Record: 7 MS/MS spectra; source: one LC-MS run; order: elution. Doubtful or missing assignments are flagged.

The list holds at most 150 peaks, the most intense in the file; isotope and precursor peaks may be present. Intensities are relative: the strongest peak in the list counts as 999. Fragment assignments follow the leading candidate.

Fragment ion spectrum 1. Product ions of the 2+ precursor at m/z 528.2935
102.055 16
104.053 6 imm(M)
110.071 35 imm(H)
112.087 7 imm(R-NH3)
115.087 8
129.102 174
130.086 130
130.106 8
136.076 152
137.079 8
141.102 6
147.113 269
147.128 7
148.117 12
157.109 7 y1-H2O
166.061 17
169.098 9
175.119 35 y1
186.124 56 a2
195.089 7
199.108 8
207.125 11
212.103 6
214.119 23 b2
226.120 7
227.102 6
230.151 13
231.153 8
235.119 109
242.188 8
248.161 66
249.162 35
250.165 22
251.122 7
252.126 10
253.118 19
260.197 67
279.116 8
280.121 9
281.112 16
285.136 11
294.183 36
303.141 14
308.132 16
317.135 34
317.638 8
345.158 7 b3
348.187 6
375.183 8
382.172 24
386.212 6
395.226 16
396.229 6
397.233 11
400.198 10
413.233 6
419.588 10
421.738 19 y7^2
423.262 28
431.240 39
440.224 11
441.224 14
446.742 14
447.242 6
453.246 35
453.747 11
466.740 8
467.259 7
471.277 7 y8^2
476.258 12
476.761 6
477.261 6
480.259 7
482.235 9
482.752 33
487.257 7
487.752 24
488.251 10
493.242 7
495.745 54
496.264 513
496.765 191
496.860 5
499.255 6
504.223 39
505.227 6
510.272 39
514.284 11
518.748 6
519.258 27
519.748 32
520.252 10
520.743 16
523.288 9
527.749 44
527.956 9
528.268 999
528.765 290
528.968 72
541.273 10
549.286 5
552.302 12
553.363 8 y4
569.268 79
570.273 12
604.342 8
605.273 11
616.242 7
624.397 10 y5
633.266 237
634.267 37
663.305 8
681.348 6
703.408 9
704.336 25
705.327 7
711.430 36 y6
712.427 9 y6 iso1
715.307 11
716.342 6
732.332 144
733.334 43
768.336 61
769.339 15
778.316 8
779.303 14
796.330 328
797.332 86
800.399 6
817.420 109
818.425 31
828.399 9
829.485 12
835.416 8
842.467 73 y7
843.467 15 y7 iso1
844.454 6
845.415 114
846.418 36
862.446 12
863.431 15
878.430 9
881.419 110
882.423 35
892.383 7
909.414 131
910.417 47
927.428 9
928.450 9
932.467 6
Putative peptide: NVMSAHLKR
Match confidence: 0.80
Next best: anything else - 0.20
Measured neutral mass: 1054.572 Da
Likely co-fragmented peptide: RAM(+15.99)EEYIK [z=2] - y1 147.113, y2 260.197, b3 375.183, y3 423.262, b4 504.223, y4 552.302, b5 633.266, y5 681.348, b6 796.330, b7 909.414

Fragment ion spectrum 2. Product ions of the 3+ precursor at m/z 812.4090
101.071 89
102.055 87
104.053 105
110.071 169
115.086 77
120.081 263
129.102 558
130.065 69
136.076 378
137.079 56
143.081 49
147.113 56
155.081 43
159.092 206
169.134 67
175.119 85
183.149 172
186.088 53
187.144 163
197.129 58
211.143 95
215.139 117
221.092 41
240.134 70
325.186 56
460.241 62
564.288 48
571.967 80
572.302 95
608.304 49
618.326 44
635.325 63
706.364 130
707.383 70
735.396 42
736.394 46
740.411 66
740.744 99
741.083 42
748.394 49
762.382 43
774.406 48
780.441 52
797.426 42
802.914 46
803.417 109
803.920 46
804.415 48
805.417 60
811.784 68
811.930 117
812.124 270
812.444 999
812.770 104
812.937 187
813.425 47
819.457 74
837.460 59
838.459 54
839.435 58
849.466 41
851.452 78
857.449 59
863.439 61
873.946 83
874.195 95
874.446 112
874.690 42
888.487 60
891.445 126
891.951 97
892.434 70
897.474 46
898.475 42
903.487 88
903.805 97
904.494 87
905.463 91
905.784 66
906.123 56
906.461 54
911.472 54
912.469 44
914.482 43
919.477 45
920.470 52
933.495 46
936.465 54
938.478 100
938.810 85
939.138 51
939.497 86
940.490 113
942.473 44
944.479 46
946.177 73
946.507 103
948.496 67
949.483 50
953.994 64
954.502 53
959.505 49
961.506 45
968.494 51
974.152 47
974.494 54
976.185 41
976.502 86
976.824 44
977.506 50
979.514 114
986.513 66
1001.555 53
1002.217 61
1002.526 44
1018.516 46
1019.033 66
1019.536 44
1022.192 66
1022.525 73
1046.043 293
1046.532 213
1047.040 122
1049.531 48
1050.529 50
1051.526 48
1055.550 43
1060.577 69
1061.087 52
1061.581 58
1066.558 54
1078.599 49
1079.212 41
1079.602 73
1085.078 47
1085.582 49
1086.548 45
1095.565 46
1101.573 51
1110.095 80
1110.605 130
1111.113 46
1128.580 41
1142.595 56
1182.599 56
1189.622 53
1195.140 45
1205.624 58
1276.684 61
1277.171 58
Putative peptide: no peptide assigned
Measured neutral mass: 2434.205 Da

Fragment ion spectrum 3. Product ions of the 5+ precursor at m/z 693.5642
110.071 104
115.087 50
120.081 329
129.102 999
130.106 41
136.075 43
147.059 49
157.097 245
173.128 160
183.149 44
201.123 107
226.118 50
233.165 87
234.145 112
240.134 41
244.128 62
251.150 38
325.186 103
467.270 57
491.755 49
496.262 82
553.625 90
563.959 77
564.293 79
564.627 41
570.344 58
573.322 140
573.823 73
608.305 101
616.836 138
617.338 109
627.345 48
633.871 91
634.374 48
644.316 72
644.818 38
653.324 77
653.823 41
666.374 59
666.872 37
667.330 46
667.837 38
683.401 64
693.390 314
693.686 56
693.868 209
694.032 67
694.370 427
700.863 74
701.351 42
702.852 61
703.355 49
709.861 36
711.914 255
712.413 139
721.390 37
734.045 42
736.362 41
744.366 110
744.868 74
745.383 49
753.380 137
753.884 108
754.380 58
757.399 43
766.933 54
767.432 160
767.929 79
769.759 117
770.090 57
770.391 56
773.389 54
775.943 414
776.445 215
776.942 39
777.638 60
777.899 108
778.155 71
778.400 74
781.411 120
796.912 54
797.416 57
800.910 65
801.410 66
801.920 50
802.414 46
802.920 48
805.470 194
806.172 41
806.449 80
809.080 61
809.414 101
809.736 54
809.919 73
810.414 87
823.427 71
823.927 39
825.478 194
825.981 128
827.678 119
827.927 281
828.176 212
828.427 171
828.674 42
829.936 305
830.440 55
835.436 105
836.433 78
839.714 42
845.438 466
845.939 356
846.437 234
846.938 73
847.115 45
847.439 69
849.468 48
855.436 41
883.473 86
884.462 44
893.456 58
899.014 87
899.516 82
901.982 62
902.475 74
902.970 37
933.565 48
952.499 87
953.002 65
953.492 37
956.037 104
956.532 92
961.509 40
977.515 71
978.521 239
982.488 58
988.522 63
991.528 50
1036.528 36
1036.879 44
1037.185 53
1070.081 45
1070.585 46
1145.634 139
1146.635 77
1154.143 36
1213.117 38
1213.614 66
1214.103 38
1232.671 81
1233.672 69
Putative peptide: unidentified
Measured neutral mass: 3462.785 Da

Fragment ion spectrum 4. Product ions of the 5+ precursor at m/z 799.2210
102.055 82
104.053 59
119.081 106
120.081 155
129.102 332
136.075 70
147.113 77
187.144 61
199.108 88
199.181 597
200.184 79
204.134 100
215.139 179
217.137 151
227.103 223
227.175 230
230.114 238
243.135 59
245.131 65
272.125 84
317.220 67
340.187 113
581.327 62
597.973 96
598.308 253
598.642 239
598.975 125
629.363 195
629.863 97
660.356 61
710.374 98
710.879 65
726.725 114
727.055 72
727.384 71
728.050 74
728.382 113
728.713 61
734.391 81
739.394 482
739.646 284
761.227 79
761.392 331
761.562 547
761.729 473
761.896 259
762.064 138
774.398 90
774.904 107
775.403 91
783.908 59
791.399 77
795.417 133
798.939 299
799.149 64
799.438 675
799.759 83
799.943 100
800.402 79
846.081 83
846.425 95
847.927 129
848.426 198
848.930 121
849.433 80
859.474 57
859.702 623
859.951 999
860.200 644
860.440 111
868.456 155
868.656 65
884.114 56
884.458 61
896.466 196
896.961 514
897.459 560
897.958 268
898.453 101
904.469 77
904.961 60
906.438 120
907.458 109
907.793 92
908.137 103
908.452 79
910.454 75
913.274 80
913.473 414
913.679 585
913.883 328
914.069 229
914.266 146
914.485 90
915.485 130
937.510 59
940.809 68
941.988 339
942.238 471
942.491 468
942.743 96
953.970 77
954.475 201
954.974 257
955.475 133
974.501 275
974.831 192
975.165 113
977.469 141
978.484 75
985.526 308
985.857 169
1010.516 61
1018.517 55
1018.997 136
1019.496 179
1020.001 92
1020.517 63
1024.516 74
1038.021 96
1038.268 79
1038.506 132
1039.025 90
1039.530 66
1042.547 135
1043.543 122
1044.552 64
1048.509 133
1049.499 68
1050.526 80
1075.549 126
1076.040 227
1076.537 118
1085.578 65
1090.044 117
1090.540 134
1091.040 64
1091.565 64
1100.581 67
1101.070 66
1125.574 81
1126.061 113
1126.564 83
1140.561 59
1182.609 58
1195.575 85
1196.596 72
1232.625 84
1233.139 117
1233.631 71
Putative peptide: no reliable match
Measured neutral mass: 3991.069 Da

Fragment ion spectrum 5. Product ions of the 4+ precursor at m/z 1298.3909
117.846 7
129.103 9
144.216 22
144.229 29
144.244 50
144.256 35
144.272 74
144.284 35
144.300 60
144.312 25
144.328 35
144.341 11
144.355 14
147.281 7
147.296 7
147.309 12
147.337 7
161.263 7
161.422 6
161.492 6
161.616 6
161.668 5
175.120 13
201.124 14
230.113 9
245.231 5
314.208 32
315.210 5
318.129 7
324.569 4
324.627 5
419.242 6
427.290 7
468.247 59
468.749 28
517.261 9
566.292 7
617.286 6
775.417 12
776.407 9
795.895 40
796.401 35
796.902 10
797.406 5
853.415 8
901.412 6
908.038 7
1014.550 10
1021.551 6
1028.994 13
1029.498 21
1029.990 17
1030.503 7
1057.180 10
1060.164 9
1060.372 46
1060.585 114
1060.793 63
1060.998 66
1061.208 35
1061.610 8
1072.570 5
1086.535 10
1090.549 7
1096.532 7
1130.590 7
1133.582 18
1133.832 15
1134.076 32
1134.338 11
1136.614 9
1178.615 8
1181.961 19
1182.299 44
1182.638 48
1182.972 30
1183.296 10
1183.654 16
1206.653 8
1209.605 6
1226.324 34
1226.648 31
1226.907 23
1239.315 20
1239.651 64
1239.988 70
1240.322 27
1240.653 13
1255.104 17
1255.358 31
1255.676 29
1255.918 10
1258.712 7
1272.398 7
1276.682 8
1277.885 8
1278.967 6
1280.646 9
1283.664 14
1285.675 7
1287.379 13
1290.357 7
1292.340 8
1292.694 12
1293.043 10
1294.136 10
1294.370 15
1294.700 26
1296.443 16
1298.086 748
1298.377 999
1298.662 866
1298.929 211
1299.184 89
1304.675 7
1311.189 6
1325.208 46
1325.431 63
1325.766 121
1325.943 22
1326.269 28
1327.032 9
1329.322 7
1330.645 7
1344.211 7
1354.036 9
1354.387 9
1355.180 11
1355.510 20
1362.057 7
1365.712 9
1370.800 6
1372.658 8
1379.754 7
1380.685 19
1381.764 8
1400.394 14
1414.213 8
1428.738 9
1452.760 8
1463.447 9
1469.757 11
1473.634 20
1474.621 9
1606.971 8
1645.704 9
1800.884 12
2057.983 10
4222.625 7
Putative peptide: none found
Measured neutral mass: 5189.534 Da

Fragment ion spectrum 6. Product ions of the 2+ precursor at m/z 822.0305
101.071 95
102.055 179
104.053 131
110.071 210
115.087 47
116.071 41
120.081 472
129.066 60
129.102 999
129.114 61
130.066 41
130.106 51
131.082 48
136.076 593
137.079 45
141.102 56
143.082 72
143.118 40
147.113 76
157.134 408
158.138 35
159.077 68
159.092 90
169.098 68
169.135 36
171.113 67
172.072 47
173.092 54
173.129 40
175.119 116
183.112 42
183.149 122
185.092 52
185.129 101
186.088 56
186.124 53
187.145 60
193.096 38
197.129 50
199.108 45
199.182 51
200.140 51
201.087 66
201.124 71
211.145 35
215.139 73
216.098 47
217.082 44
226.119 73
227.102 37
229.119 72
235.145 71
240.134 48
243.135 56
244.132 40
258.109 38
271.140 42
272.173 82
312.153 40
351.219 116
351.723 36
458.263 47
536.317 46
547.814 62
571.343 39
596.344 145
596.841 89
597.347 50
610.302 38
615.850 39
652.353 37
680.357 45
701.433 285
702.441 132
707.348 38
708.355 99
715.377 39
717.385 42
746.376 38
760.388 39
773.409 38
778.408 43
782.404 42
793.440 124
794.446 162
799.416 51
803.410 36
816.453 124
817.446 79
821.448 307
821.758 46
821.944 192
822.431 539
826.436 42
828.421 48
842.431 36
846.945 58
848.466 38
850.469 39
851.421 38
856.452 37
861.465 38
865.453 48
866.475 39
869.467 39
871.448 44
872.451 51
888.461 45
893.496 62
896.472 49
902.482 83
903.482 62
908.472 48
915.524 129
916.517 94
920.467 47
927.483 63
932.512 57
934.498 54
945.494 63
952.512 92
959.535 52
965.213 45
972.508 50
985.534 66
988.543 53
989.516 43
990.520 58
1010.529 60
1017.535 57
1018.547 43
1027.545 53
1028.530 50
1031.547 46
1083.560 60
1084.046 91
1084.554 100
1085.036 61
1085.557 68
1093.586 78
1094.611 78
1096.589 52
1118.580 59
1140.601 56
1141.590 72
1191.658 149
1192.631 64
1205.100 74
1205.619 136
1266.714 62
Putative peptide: no confident match
Measured neutral mass: 1642.046 Da

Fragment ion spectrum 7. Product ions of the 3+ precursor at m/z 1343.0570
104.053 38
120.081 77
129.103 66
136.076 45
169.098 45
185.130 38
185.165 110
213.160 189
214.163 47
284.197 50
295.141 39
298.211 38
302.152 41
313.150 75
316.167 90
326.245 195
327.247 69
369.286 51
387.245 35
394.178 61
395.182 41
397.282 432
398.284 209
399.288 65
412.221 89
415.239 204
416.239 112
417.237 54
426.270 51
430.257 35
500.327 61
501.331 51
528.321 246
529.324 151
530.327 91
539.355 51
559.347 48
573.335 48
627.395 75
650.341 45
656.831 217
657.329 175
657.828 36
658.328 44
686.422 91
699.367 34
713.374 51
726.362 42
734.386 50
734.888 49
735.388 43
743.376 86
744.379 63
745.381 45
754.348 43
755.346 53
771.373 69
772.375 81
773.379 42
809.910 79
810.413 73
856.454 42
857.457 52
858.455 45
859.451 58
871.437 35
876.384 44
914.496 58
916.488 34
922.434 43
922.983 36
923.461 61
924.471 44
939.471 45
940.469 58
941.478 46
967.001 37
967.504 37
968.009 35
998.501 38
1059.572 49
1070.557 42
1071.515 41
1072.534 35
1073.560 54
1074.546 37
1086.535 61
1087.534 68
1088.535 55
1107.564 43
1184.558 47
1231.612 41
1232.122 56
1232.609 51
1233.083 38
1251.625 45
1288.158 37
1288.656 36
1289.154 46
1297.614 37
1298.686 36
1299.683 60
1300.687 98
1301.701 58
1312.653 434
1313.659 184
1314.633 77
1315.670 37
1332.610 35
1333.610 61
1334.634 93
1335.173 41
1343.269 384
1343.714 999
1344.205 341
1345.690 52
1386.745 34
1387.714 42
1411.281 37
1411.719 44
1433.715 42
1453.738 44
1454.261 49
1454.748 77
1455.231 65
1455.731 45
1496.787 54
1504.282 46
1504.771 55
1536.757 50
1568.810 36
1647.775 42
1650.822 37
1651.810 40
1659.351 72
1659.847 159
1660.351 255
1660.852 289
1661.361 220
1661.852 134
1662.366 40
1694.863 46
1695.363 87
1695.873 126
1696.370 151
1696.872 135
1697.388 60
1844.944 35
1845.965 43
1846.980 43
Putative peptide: no reliable match
Measured neutral mass: 4026.149 Da

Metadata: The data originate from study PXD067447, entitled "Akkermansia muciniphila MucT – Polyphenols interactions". The sample originates from Akkermansia muciniphila ATCC BAA-835. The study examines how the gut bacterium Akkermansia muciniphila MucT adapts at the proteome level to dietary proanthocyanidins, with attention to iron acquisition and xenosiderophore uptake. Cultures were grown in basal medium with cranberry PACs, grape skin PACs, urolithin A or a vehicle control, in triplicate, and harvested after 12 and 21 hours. Recorded for this sample: strain: MucT (ATCC BAA-835); material: cells; medium: basal medium; treatment: vehicle control; time: 12 h. Protease for the digest: trypsin. Acquisition details: instrument Orbitrap Exploris 480, fragmentation HCD.